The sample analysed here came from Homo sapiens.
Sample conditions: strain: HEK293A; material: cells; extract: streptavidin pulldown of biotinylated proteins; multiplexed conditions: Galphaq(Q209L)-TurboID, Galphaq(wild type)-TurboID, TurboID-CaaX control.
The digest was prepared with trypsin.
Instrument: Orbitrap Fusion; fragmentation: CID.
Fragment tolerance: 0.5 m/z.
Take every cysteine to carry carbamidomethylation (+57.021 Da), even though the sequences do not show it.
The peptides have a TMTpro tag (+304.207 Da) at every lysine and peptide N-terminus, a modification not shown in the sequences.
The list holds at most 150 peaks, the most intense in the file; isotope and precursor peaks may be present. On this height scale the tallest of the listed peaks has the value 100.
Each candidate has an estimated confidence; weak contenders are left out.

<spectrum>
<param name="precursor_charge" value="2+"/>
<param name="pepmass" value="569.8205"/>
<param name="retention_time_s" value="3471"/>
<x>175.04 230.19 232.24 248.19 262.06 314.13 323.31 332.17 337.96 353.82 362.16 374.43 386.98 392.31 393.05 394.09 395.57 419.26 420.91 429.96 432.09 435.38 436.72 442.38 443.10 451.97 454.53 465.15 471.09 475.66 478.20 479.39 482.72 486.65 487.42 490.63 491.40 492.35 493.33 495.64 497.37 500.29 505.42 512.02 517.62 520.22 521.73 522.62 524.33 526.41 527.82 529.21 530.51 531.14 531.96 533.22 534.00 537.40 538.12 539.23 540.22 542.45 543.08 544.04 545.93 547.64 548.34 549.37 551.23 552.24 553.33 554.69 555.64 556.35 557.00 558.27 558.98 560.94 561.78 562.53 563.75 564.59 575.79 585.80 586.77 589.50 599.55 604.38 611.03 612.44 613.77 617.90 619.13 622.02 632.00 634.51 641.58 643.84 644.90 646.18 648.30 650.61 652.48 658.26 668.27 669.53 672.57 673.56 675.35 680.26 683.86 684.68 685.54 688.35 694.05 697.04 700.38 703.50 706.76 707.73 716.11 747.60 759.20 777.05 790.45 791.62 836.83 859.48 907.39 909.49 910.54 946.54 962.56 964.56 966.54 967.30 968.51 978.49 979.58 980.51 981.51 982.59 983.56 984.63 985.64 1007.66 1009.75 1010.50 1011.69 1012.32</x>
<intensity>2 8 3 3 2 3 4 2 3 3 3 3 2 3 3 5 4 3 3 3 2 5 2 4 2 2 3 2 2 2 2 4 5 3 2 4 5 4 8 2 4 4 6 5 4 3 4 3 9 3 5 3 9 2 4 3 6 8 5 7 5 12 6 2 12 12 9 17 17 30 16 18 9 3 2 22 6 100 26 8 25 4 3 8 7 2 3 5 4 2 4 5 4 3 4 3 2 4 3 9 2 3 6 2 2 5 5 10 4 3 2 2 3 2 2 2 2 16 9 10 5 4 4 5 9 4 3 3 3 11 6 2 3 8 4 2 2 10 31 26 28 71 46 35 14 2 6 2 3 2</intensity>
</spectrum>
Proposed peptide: STPISSSR (confidence 0.95)
Modified residues: only the fixed ones
Calculated monoisotopic mass: 1137.6314 Da
Precursor mass error: -4.4 ppm
Explained intensity: 17%
Bond coverage: 7 of 7
Taxon: Homo sapiens
Precursor neutral mass: 1137.626 Da
What each peak is: 175.04 y1+; 262.06 y2+; 392.31 b1+; 493.33 b2+; 549.37 y5+; 560.94 precursor-H2O++; 646.18 y6+; 703.50 b4+; 790.45 b5+; 791.62 b5+ iso1; 859.48 b6-H2O+; 946.54 b7-H2O+; 964.56 b7+